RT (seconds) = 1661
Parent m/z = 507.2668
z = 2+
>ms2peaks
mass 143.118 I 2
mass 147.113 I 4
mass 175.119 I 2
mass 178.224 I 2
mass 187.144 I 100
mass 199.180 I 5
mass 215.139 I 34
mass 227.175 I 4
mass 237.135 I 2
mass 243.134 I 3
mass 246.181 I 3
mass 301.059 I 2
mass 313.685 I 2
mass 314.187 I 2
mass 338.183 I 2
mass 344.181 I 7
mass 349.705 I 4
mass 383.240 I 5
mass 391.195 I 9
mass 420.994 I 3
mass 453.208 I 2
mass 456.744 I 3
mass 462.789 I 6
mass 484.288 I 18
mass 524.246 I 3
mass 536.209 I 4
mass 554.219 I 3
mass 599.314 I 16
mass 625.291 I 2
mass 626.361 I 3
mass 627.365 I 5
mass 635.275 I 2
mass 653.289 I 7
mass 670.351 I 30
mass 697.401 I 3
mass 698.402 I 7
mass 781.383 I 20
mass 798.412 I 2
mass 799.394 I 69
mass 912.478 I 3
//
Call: TLEAN[+0.9840]THVK
Estimated probability: 99%
Chemical formula: C43H72N12O16; Theoretical neutral mass: 1012.5189 Da; Explained intensity: 81%; Cleavages seen: 8 of 8; Protein: Tropomodulin-3 (Tmod3, Q9JHJ0); Species: Mus musculus
Explained peaks: 187.144: a2 | 799.394: y7 | 215.139: b2 | 670.351: y6 | 781.383: y7-H2O | 484.288: y4 | 599.314: y5 | 391.195: y7-H2O(2+) | 344.181: b3 | 383.240: y3 | 147.113: y1 | 243.134: internal-LE | 456.744: y8(2+) | 912.478: y8 | 246.181: y2 | 453.208: internal-N[+0.9840]THV | 338.183: internal-THV | 237.135: internal-HV

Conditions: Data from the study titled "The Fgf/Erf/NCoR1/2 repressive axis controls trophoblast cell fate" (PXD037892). The sample was obtained from Mus musculus. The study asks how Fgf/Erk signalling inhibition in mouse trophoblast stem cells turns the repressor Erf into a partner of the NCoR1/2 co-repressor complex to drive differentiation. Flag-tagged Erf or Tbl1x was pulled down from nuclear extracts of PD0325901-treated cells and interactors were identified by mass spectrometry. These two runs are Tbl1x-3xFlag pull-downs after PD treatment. Experimental condition: strain: TSGFP trophoblast stem cell line; material: trophoblast stem cells; genotype: Tbl1x-3xFlag overexpression; treatment: PD0325901; dose: 3 µM; extract: anti-FLAG co-immunoprecipitation of nuclear extract, on-bead digest; method: Orbitrap Fusion Lumos. The digest was prepared with trypsin. Fragmented by HCD.